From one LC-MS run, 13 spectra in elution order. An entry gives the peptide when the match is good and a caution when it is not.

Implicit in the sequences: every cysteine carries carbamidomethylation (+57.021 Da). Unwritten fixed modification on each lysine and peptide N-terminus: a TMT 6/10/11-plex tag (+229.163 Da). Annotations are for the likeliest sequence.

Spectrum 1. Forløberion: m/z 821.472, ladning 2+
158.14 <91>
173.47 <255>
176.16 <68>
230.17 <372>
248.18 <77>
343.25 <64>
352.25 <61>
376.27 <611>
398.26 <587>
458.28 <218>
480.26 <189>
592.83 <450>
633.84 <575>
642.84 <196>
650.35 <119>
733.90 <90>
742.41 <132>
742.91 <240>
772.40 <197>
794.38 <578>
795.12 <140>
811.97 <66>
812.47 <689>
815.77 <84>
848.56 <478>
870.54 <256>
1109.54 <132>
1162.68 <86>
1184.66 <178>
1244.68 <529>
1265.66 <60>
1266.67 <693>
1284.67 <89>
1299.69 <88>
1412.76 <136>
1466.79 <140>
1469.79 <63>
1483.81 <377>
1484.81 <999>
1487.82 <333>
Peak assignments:
376.27 → y1
848.56 → y3
1184.66 → y6
592.83 → y6(2+)
1299.69 → y7
650.35 → y7(2+)
343.25 → b1
458.28 → b2
794.38 → b5
1266.67 → b7
633.84 → b7(2+)
812.47 → precursor-H2O(2+)
230.17 → cleaved tag
Top candidate: LDQADKDK and a sodium ion in place of a proton (+21.982 Da), position not fixed by the fragments (90%)
Measured neutral mass: 1640.929 Da

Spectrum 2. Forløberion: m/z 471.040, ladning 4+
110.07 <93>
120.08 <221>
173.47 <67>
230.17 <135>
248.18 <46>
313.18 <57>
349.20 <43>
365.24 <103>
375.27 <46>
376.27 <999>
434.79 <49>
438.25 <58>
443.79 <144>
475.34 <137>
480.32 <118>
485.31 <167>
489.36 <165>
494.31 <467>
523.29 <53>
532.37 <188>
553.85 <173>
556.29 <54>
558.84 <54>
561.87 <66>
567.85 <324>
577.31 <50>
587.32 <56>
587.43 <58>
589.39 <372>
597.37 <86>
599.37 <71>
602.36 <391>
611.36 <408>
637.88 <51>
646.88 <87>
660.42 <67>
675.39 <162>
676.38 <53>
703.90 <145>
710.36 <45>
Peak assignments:
376.27 → y1
475.34 → y2
532.37 → y3
589.39 → y4
660.42 → y5
587.43 → b1
443.79 → b4(2+)
494.31 → b5(2+)
567.85 → b6(2+)
611.36 → b7(2+)
646.88 → b8(2+)
675.39 → b9(2+)
703.90 → b10(2+)
434.79 → b4-H2O(2+)
485.31 → b5-H2O(2+)
558.84 → b6-H2O(2+)
602.36 → b7-H2O(2+)
637.88 → b8-H2O(2+)
120.08 → Imm-F
230.17 → cleaved tag
Top candidate: KPTTTFSAGGVK (99%)
Mods: only the fixed ones
Share of listed intensity explained: 75%
Measured neutral mass: 1880.131 Da
Order not shown by the fragments: P2-T4

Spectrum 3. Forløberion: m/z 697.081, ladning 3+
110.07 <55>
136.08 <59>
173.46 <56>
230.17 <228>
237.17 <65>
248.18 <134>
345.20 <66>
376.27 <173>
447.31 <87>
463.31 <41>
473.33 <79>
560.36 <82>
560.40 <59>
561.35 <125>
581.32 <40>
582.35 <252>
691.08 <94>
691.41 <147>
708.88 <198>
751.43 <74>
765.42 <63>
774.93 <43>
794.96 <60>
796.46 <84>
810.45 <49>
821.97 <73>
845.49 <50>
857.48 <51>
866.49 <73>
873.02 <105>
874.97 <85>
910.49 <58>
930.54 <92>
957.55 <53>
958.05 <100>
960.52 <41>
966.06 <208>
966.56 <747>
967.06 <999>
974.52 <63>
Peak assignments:
376.27 → y1
447.31 → y2
873.02 → y11(2+)
582.35 → y11(3+)
345.20 → b1
708.88 → b8(2+)
765.42 → b9(2+)
821.97 → b10(2+)
857.48 → b11(2+)
691.08 → precursor-H2O(3+)
691.41 → precursor-NH3(3+)
110.07 → Imm-H
230.17 → cleaved tag
Top candidate: DKHEQALNILAK and a sodium ion in place of a proton (+21.982 Da), position not fixed by the fragments (40%)
Measured neutral mass: 2088.221 Da

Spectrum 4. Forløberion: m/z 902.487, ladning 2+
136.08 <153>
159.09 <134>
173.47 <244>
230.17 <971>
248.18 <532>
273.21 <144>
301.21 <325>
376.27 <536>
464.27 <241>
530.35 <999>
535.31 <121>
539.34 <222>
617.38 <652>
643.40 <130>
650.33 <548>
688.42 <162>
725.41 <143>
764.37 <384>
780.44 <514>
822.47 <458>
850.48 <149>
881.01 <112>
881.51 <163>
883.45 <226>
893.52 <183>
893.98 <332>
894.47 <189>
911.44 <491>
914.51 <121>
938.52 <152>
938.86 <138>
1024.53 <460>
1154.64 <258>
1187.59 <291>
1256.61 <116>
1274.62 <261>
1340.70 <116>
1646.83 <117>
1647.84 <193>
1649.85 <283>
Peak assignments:
376.27 → y1
530.35 → y3
617.38 → y4
780.44 → y5
893.52 → y6
1154.64 → y8
1340.70 → y10
301.21 → b1
464.27 → b2
535.31 → b3
650.33 → b4
764.37 → b5
911.44 → b6
1024.53 → b7
1187.59 → b8
1274.62 → b9
1256.61 → b9-H2O
273.21 → a1
883.45 → a6
893.98 → precursor-NH3(2+)
136.08 → Imm-Y
230.17 → cleaved tag
Top candidate: AYAN(+0.98)NFLYSPGK (99%)
Mods: deamidation on N4
Share of listed intensity explained: 70%
Measured neutral mass: 1802.959 Da
Order not shown by the fragments: P10-G11

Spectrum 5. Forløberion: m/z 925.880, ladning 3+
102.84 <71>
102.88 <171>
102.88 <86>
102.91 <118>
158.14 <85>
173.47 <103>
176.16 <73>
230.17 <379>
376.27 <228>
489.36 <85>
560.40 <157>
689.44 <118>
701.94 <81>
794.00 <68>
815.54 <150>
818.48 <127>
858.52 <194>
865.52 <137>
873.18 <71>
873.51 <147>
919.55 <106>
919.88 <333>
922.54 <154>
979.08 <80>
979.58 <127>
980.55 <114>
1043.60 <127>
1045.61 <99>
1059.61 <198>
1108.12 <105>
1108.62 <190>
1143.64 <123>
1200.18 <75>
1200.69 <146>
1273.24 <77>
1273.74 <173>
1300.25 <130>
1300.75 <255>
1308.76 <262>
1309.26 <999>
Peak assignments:
376.27 → y1
489.36 → y2
560.40 → y3
689.44 → y4
818.48 → y5
1045.61 → y7
701.94 → y8(2+)
794.00 → y10(2+)
858.52 → y11(2+)
980.55 → y13(2+)
815.54 → b3
1059.61 → b5
865.52 → b9(2+)
922.54 → b10(2+)
979.08 → b11(2+)
1043.60 → b12(2+)
1108.12 → b13(2+)
1143.64 → b14(2+)
1200.18 → b15(2+)
919.55 → precursor-H2O(3+)
919.88 → precursor-NH3(3+)
230.17 → cleaved tag
979.58 → b11(2+) M+1
1108.62 → b13(2+) M+1
1200.69 → b15(2+) M+1
Top candidate: LKDEDEALKNLEEAIK selected as M+1 (99%)
Mods: only the fixed ones
Share of listed intensity explained: 57%
Measured neutral mass: 2774.618 Da (M+1 peak)
Order not shown by the fragments: L1-D3, E4-D5, A7-L8

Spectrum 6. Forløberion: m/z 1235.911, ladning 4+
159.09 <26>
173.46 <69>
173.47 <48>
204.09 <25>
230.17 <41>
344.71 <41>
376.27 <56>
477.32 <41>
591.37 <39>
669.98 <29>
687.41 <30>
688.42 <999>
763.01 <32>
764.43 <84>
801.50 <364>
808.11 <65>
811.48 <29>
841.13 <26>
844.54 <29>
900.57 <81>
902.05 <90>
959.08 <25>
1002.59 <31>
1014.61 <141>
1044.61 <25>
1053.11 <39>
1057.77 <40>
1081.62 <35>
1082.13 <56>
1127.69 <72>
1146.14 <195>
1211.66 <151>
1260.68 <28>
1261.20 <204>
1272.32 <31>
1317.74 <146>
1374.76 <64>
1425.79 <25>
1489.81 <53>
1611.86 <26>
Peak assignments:
376.27 → y1
477.32 → y2
591.37 → y3
688.42 → y4
344.71 → y4(2+)
801.50 → y5
900.57 → y6
1014.61 → y7
1127.69 → y8
1057.77 → b3
669.98 → b6(2+)
763.01 → b8(2+)
844.54 → b9(2+)
902.05 → b10(2+)
959.08 → b11(2+)
1002.59 → b12(2+)
1053.11 → b13(2+)
1081.62 → b14(2+)
1146.14 → b15(2+)
764.43 → b15(3+)
1211.66 → b16(2+)
808.11 → b16(3+)
1261.20 → b17(2+)
841.13 → b17(3+)
1317.74 → b18(2+)
1374.76 → b19(2+)
1489.81 → b21(2+)
1044.61 → b13-NH3(2+)
159.09 → Imm-W
230.17 → cleaved tag
1082.13 → b14(2+) M+1
Top candidate: LKKPLAGEYDNSTGEMVINTEWGSFDNQLNVLPNTK selected as M+1 (90%); else LKKPLAGEYDNSTGEMVINTEWGSFDN(+0.98)QLNVLPNTK (5%)
Deamidation and a 13C precursor both add about 1 Da.
Mods: only the fixed ones
Share of listed intensity explained: 91%
Measured neutral mass: 4939.615 Da (M+1 peak)
Order not shown by the fragments: L1-K3, P4-A6, G7-E8, T20-E21, W22-Q28

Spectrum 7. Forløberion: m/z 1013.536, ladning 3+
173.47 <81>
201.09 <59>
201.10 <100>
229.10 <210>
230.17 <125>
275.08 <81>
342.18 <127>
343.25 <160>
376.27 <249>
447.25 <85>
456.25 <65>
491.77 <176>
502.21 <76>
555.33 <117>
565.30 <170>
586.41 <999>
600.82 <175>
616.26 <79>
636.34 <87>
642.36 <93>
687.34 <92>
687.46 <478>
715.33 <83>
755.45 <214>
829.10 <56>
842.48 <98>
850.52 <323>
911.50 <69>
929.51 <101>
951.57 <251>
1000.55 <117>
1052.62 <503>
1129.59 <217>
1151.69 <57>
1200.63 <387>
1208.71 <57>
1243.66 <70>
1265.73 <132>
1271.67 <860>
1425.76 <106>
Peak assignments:
376.27 → y1
586.41 → y3
687.46 → y4
850.52 → y5
951.57 → y6
1052.62 → y7
1151.69 → y8
1208.71 → y9
1265.73 → y10
1425.76 → y11
343.25 → b1
555.33 → b3
642.36 → b4
755.45 → b5
842.48 → b6
929.51 → b7
1000.55 → b8
1129.59 → b9
1200.63 → b10
1271.67 → b11
911.50 → b7-H2O
201.09 → internal-AE
201.10 → internal-PM-CO
229.10 → internal-PM
275.08 → internal-CGG
342.18 → internal-PML
502.21 → internal-PMLC
616.26 → internal-PMLCGG
230.17 → cleaved tag
Top candidate: IPDSISSAEAAPMLCGGVTTYTPLK selected as M+1 (99%)
Mods: only the fixed ones
Share of listed intensity explained: 85%
Measured neutral mass: 3037.586 Da (M+1 peak)
Order not shown by the fragments: P2-D3, P12-L14, P23-L24

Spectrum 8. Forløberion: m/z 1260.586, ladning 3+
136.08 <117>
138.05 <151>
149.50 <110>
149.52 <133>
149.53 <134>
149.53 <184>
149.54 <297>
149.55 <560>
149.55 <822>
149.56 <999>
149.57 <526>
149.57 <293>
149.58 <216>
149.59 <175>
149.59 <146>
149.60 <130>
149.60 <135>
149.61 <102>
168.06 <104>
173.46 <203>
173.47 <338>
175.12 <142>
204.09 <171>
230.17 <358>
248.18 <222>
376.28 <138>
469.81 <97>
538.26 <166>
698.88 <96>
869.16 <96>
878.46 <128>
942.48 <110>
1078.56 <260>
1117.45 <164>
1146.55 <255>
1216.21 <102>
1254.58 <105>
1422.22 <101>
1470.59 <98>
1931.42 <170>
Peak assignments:
175.12 → y1
538.26 → y4
1117.45 → y9
469.81 → b4(2+)
878.46 → b11(2+)
942.48 → b12(2+)
1470.59 → y12-NH3
136.08 → Imm-Y
230.17 → cleaved tag
Top candidate: THLKPGGWCEMQEYDAWIFSDDDSFER selected as M+2 (60%)
Measured neutral mass: 3778.736 Da (M+2 peak)

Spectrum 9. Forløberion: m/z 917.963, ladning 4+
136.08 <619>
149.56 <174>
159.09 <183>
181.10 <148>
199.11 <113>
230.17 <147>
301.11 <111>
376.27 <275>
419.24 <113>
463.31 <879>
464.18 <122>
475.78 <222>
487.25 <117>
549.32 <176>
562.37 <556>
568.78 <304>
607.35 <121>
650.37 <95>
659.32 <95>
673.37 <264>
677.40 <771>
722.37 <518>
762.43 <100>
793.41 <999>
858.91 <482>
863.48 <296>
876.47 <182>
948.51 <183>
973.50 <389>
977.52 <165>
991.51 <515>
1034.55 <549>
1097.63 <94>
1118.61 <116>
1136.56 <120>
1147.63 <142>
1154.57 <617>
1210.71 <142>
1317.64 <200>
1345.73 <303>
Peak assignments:
376.27 → y1
463.31 → y2
562.37 → y3
677.40 → y4
863.48 → y5
977.52 → y6
1034.55 → y7
1147.63 → y8
1345.73 → y10
673.37 → y10(2+)
607.35 → b3
722.37 → b4
793.41 → b5
991.51 → b7
1154.57 → b8
1317.64 → b9
973.50 → b7-H2O
1136.56 → b8-H2O
181.10 → internal-PT-H2O
199.11 → internal-PT
301.11 → internal-GEN
464.18 → internal-YGEN
136.08 → Imm-Y
159.09 → Imm-W
230.17 → cleaved tag
Top candidate: FMVDAPTYYGENVFITGSTPTLGNWDVSK selected as M+1 (98%)
Mods: only the fixed ones
Share of listed intensity explained: 78%
Measured neutral mass: 3667.823 Da (M+1 peak)
Order not shown by the fragments: F1-V3, P6-T7, G10-T19, P20-T21

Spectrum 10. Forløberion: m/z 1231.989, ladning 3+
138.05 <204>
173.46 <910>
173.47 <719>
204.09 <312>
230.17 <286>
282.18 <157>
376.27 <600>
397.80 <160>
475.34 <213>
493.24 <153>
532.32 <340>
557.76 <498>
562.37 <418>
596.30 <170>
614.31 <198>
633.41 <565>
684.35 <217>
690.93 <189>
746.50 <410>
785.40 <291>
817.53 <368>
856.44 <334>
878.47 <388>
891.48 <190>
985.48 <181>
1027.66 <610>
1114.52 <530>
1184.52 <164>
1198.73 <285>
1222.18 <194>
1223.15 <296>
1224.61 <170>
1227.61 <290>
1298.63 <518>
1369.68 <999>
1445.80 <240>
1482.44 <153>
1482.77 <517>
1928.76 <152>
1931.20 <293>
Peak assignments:
376.27 → y1
475.34 → y2
562.37 → y3
633.41 → y4
746.50 → y5
817.53 → y6
1027.66 → y8
1198.73 → y10
1445.80 → y12
684.35 → b4
785.40 → b5
856.44 → b6
985.48 → b7
1114.52 → b8
1227.61 → b9
1298.63 → b10
1369.68 → b11
1482.77 → b12
282.18 → internal-AIP
596.30 → internal-PAEANL
230.17 → cleaved tag
Top candidate: SFGYTAEELAAIPAEANLGLSCGNPLAIASVK selected as M+1 (95%)
Mods: only the fixed ones
Share of listed intensity explained: 59%
Measured neutral mass: 3692.945 Da (M+1 peak)
Order not shown by the fragments: S1-Y4, P13-L20, S21-C22, G23-N24, P25-L26

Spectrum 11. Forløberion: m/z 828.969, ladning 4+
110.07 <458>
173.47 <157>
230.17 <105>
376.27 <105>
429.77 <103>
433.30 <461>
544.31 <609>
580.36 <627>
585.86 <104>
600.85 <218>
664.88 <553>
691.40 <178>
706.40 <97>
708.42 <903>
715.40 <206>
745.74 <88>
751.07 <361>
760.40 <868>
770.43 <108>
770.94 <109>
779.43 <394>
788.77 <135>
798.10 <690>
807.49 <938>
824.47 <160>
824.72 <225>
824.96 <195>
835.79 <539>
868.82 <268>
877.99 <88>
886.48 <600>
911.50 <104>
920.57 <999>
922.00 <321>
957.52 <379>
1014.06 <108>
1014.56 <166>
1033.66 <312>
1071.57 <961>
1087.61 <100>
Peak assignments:
376.27 → y1
433.30 → y2
580.36 → y3
708.42 → y4
807.49 → y5
920.57 → y6
1033.66 → y7
585.86 → y8(2+)
429.77 → b4(2+)
1087.61 → b7
544.31 → b7(2+)
600.85 → b8(2+)
664.88 → b9(2+)
715.40 → b10(2+)
779.43 → b11(2+)
886.48 → b13(2+)
922.00 → b14(2+)
957.52 → b15(2+)
1014.06 → b16(2+)
1071.57 → b17(2+)
760.40 → b18(3+)
798.10 → b19(3+)
835.79 → b20(3+)
868.82 → b21(3+)
911.50 → b22(3+)
691.40 → y4-NH3
706.40 → b10-H2O(2+)
770.43 → b11-H2O(2+)
824.47 → precursor-NH3(4+)
110.07 → Imm-H
230.17 → cleaved tag
824.72 → precursor-NH3(4+) M+1
824.96 → precursor-NH3(4+) M+2
1014.56 → b16(2+) M+1
Top candidate: AKAEGGDIQTQVDAALDHLLVQFGK selected as M+1 (99%)
Mods: only the fixed ones
Share of listed intensity explained: 93%
Measured neutral mass: 3311.847 Da (M+1 peak)
Order not shown by the fragments: A1-E4, G5-D7, V12-D13

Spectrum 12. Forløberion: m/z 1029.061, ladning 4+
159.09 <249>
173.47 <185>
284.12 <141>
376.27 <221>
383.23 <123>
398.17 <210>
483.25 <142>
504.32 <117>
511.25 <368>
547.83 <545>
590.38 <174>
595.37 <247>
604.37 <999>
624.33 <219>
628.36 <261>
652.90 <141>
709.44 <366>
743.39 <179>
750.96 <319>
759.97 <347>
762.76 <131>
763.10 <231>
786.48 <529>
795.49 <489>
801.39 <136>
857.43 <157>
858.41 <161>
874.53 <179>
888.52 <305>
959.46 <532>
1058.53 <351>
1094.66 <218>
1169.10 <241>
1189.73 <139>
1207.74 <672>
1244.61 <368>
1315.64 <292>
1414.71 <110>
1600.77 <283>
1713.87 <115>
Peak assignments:
376.27 → y1
628.36 → y3
743.39 → y4
858.41 → y5
959.46 → y6
1058.53 → y7
1244.61 → y8
1315.64 → y9
1414.71 → y10
1600.77 → y12
1713.87 → y13
857.43 → y13(2+)
1169.10 → y19(2+)
504.32 → b5(2+)
1094.66 → b6
547.83 → b6(2+)
1207.74 → b7
604.37 → b7(2+)
652.90 → b8(2+)
709.44 → b9(2+)
759.97 → b10(2+)
795.49 → b11(2+)
888.52 → b12(2+)
1189.73 → b7-H2O
595.37 → b7-H2O(2+)
750.96 → b10-H2O(2+)
786.48 → b11-H2O(2+)
284.12 → internal-PAD
383.23 → internal-PITA
398.17 → internal-PADN
511.25 → internal-PADNL
624.33 → internal-PADNLI
159.09 → Imm-W
Top candidate: KFSVSSIPITAWPADNLIIGEVAWVTDDHDK selected as M+1 (98%)
Mods: only the fixed ones
Share of listed intensity explained: 89%
Measured neutral mass: 4112.215 Da (M+1 peak)
Order not shown by the fragments: K1-S5, P13-I18, G20-E21, H29-D30

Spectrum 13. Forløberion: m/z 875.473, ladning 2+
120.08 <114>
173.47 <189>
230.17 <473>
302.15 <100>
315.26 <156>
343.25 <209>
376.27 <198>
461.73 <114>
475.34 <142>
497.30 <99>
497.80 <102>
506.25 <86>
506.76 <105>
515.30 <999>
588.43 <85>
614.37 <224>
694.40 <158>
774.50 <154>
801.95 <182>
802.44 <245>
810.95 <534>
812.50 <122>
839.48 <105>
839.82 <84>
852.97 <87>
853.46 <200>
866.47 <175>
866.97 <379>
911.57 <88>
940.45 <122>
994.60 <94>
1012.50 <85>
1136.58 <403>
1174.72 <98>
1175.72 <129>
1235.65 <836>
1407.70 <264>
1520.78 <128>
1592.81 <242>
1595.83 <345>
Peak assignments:
940.45 → y8
1136.58 → y10
1235.65 → y11
1407.70 → y13
343.25 → b1
515.30 → b3
614.37 → b4
315.26 → a1
866.47 → precursor-H2O(2+)
866.97 → precursor-NH3(2+)
230.17 → cleaved tag
Top candidate: LGDVPVVTLLETNE, carrying a sodium ion in place of a proton (+21.982 Da) at an undetermined site (25%)
Measured neutral mass: 1748.931 Da

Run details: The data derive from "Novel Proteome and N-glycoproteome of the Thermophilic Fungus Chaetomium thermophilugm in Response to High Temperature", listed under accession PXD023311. Species: Thermochaetoides thermophila. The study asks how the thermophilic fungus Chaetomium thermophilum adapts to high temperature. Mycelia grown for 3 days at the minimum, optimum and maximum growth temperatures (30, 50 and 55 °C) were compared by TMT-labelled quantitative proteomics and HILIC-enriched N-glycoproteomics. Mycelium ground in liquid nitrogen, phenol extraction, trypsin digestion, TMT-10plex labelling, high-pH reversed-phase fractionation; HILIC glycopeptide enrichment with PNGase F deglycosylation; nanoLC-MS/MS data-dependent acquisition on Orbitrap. Conditions of this sample: strain: CGMCC 3.17990; material: mycelium; medium: CCM medium; time: 3 days growth; temperature: 30, 50 and 55 °C mixed in one TMT set; fraction: 12. Enzymatic digestion was performed using trypsin. MS/MS on Q Exactive Plus, fragmentation by HCD.